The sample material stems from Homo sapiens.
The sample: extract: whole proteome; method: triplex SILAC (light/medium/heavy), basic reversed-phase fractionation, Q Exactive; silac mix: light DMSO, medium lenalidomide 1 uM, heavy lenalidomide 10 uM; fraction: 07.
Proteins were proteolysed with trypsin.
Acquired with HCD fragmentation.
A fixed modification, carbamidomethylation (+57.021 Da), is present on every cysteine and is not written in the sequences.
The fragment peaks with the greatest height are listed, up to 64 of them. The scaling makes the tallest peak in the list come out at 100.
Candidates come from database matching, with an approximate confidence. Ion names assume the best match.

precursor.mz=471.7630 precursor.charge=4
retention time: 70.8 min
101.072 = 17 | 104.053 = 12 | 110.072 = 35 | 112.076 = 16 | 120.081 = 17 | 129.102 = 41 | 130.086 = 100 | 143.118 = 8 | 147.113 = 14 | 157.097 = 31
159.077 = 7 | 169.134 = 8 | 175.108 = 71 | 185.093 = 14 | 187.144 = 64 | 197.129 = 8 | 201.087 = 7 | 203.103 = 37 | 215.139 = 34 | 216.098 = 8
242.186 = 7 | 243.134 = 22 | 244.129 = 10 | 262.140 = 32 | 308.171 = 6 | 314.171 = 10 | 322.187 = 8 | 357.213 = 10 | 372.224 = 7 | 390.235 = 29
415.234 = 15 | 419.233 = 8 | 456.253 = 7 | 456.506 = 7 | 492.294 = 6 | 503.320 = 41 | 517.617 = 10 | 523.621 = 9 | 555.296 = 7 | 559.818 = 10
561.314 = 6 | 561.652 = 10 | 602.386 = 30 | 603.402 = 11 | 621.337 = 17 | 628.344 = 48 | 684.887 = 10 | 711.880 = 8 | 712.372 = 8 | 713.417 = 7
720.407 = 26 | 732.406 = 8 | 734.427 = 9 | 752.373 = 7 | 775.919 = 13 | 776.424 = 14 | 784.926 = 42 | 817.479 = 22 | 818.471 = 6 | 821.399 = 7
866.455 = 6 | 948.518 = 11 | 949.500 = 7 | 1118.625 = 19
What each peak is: 130.086 [y1-17]; 175.108 [a2]; 187.144 [int(TI-28)]; 628.344 [y11^2]; 784.926 [y14^2]; 503.320 [y4]; 129.102 [y1-18]; 203.103 [b2]; 110.072 [immonium H]; 215.139 [int(TI)]; 262.140 [y2]; 602.386 [y5]; 390.235 [y3]; 720.407 [y13^2]; 817.479 [y7]; 243.134 [int(IE)]; 1118.625 [y10]; 101.072 [immonium Q]; 185.093 [b2-18]; 776.424 [y14-18^2 M+1]; 147.113 [y1]; 775.919 [y14-18^2]; 104.053 [immonium M]; 948.518 [y8]; 314.171 [int(IEA)]; 357.213 [y6-17^2]; 561.652 [y15^3 M+1]; 559.818 [y10^2]; 244.129 [y2-18]; 684.887 [y12^2]; 523.621 [y14^3]; 419.233 [y11^3]; 322.187 [int(AIH)]; 216.098 [int(SQ)]; 197.129 [int(TI-18)]; 242.186 [int(IK)]; 713.417 [y6-17]; 201.087 [int(EA)]; 372.224 [y3-18]; 561.314 [y15^3]; 308.171 [int(IHG)]
Proposed peptide: TTIEAIHGLMSQVIKDK (confidence 0.99)
Elemental formula: C82H142N22O26S
Intensity explained: 80%
Bonds covered: 13 of 16
From protein: COP9 signalosome complex subunit 5 (COPS5, Q92905)
Residues: 310-326
Species: Homo sapiens
Precursor neutral mass: 1883.023 Da